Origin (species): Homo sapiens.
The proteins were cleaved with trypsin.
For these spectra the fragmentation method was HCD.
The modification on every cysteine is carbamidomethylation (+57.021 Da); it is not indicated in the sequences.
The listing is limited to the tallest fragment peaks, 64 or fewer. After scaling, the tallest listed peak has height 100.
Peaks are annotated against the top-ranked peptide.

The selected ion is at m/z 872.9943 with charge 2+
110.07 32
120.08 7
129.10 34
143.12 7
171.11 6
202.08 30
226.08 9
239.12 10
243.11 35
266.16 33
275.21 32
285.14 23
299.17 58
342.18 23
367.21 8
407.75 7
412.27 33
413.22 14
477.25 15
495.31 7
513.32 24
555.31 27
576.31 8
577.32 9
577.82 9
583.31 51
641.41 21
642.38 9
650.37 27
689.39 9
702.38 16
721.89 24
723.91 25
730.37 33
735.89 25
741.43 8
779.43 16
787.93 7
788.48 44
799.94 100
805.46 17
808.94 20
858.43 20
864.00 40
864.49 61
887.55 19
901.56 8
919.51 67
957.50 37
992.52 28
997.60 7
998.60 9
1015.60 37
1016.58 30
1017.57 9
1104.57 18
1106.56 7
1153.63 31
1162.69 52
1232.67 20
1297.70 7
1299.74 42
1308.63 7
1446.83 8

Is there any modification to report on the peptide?
No modifications to list.

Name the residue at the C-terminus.
K, that is, lysine.

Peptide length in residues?
Length: 14 residues.

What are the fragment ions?
275.21: y2+ +KK
412.27: y3+ +H
513.32: y4+ +T
641.41: y5+ +K
788.48: y6+ +F
887.55: y7+ +V
1015.60: y8+ +Q
1162.69: y9+ +F
1299.74: y10+ +H
650.37: y10++
1446.83: y11+ +F
723.91: y11++
787.93: y12++ +Q
171.11: b2+ +GL
299.17: b3+ +Q
583.31: b5+ +FH
730.37: b6+ +F
858.43: b7+ +Q
957.50: b8+ +V
1104.57: b9+ +F
1232.67: b10+ +K
735.89: b12++ +TH
799.94: b13++ +K
129.10: y1-H2O+
495.31: y4-H2O+
997.60: y8-H2O+
998.60: y8-NH3+
779.43: y12-NH3++
143.12: a2+
555.31: a5+
702.38: a6+
864.00: precursor-H2O++
864.49: precursor-NH3++
239.12: int. TH
266.16: int. HK
285.14: int. FH
367.21: int. KTH
110.07: imm H
120.08: imm F

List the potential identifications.
GLQFHFQVFKTHKK
Reliability: confident